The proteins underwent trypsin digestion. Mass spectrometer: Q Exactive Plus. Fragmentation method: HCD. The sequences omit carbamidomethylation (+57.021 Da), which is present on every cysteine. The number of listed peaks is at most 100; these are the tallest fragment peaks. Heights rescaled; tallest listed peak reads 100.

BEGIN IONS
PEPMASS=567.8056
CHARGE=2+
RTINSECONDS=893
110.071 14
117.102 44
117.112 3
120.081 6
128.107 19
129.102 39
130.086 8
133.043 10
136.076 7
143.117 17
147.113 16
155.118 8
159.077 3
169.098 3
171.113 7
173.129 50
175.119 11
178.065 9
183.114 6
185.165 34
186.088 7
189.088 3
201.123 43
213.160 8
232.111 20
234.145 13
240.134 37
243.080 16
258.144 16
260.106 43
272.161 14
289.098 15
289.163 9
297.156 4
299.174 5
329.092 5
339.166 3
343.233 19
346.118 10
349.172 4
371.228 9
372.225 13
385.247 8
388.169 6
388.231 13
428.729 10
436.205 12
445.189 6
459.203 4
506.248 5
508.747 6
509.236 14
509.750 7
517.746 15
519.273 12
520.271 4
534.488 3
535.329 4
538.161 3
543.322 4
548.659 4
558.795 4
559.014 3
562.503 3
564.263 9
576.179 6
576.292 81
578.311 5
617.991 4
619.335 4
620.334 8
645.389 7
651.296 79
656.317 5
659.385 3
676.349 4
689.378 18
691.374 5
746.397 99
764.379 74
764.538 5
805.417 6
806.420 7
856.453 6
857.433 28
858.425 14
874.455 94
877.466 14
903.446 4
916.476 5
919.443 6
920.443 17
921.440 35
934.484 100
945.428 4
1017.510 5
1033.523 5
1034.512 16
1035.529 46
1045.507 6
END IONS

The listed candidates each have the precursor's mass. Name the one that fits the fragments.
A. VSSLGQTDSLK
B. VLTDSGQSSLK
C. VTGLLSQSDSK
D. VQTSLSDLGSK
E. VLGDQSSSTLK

C, peptide VTGLLSQSDSK. Counting the matched b and y ions gives 3 for A, 4 for B, 13 for C, 5 for D and 3 for E.

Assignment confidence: firm
Assigned peaks:
  147.113 y1+ +K
  234.145 y2+ +S
  349.172 y3+ +D
  436.205 y4+ +S
  564.263 y5+ +Q
  651.296 y6+ +S
  764.379 y7+ +L
  877.466 y8+ +L
  934.484 y9+ +G
  1035.529 y10+ +T
  201.123 b2+ +VT
  258.144 b3+ +G
  371.228 b4+ +L
  129.102 y1-H2O+
  130.086 y1-NH3+
  916.476 y9-H2O+
  183.114 b2-H2O+
  240.134 b3-H2O+
  173.129 a2+
  343.233 a4+
  558.795 precursor-H2O++
  272.161 internal TGL
  385.247 internal TGLL